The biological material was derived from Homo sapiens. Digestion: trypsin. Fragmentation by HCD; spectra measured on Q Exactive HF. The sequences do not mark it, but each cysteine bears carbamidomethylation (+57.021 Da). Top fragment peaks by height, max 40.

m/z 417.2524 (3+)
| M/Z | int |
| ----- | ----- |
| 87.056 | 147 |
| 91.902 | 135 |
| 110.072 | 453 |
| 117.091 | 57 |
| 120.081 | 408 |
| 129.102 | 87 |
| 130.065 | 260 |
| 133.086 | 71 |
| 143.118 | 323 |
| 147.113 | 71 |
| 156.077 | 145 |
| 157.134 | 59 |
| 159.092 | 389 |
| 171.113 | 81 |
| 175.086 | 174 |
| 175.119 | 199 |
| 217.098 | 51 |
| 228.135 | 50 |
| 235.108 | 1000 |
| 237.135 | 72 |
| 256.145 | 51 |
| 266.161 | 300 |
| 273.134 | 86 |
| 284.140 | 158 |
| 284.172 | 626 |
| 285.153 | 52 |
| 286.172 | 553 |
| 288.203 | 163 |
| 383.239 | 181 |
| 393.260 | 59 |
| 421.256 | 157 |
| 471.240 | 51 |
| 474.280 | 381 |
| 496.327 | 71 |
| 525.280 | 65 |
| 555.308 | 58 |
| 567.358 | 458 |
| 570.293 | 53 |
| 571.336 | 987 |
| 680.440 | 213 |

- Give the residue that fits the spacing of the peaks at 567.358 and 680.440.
  Gap 113.082: leucine or isoleucine (L/I), residue mass 113.084.

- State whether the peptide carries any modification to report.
  No, none to report.

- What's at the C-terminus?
  Lysine, written K.

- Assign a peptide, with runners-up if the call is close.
  VGLNWLALVHK
Certainty: near certain, 99%

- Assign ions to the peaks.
  147.113,y1
284.172,y2
383.239,y3
496.327,y4
567.358,y5
680.440,y6
570.293,b5
266.161,y2-H2O
129.102,a2
285.153,int GLN
421.256,int ALVH
87.056,N immonium
110.072,H immonium
159.092,W immonium